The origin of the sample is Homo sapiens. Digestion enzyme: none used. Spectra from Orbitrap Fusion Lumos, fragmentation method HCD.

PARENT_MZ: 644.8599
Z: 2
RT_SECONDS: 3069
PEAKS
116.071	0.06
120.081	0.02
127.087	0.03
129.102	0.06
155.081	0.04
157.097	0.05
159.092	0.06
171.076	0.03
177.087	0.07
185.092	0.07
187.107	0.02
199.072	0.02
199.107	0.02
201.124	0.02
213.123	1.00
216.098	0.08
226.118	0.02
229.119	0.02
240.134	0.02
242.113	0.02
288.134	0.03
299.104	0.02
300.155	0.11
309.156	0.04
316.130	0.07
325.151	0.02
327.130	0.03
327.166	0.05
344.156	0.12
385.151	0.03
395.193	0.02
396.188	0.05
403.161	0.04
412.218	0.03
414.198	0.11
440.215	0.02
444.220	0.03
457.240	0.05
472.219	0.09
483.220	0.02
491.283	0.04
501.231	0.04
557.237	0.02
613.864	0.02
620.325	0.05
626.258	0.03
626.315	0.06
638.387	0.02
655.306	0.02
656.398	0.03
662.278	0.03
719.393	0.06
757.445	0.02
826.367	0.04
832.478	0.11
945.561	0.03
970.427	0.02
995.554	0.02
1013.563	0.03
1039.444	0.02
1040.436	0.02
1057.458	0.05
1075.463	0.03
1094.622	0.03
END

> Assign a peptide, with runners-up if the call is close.
  TNQILVEKSVTG (0.99)

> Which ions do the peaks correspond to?
- y2, 177.087
- b2-NH3, 199.072
- b2, 216.098
- b3-NH3, 327.130
- b3, 344.156
- b4-NH3, 440.215
- b4, 457.240
- y5, 491.283
- y6, 620.325
- y7, 719.393
- y8, 832.478
- y9, 945.561
- b9-H2O, 995.554
- b9, 1013.563
- b10-H2O, 1094.622

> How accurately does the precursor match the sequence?
The calculated m/z equals 644.8590; accordingly, the error equals +1.4 ppm.